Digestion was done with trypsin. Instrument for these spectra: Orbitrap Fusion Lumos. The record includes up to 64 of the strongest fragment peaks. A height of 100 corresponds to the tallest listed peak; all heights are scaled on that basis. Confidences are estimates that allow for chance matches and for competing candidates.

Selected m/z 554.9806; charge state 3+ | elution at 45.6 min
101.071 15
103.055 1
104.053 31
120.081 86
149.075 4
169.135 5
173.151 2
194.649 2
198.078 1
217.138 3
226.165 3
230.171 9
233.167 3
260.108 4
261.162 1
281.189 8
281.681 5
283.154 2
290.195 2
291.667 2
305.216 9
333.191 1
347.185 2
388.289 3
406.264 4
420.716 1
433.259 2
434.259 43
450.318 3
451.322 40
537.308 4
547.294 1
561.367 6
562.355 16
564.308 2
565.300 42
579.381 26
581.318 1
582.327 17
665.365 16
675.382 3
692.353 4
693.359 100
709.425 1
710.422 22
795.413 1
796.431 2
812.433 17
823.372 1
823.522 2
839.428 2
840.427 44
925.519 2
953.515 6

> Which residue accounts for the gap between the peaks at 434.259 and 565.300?
Gap: 131.041 | Match: methionine (M) | Residue mass: 131.040

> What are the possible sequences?
[TMTpro]-EMQFLMQK[TMTpro] (secure, 99%)

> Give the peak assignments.
- 451.322: y(1)
- 226.165: y(1)++
- 579.381: y(2)
- 290.195: y(2)++
- 710.422: y(3)
- 434.259: b(1)
- 565.300: b(2)
- 693.359: b(3)
- 840.427: b(4)
- 953.515: b(5)
- 561.367: y(2)-H2O
- 562.355: y(2)-NH3
- 281.681: y(2)-NH3++
- 547.294: b(2)-H2O
- 406.264: a(1)
- 537.308: a(2)
- 665.365: a(3)
- 812.433: a(4)
- 925.519: a(5)
- 233.167: internal-FL-CO
- 260.108: internal-MQ
- 261.162: internal-FL
- 101.071: imm(Q)
- 104.053: imm(M)
- 120.081: imm(F)
- 305.216: tag ion

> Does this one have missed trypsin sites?
No site was missed.